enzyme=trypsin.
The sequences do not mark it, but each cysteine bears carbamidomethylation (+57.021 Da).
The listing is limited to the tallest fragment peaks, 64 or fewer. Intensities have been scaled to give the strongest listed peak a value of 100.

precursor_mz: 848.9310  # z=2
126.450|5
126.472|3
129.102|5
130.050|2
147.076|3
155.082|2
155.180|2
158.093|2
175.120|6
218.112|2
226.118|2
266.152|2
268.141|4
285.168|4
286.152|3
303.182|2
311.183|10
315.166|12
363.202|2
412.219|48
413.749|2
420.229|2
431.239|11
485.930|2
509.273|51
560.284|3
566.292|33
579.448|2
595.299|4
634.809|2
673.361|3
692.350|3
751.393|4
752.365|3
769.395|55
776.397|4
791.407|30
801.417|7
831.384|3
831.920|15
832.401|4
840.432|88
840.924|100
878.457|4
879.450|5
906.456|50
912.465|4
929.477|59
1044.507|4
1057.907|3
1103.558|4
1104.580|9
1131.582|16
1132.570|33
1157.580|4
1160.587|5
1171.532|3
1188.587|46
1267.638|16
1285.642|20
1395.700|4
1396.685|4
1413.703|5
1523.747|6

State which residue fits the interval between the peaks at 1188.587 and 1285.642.
The separation is 97.055, consistent with proline (P) at residue mass 97.053.

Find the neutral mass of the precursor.
Neutral mass: 1695.847 Da; formula: (m/z − 1.00728) × 2.

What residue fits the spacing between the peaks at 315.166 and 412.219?
That is a gap of 97.053, so it matches proline (P) (residue mass 97.053).

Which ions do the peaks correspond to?
y1 +Q (147.076) | y2 +A (218.112) | y3 +P (315.166) | y4 +P (412.219) | y5 +P (509.273) | y6 +G (566.292) | y8 +PQ (791.407) | b2 +GP (155.082) | b3 +R (311.183) | b9 (906.456) | b12 +PQG (1188.587) | b13 +P (1285.642) | y1-NH3 (130.050) | b13-H2O (1267.638) | b13-NH3^2+ (634.809) | a9 (878.457) | a12 (1160.587) | internal-PQ (226.118) | internal-PPA (266.152) | internal-PPPA (363.202)

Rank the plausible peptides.
GPRPQGQGQPQGPPPAQ
Probability correct: 99%

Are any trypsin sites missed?
None were missed.

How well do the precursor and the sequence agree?
The theoretical m/z is 848.9293, which gives an error of +2.0 ppm.

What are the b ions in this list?
b2, b3, b9, b12 and b13.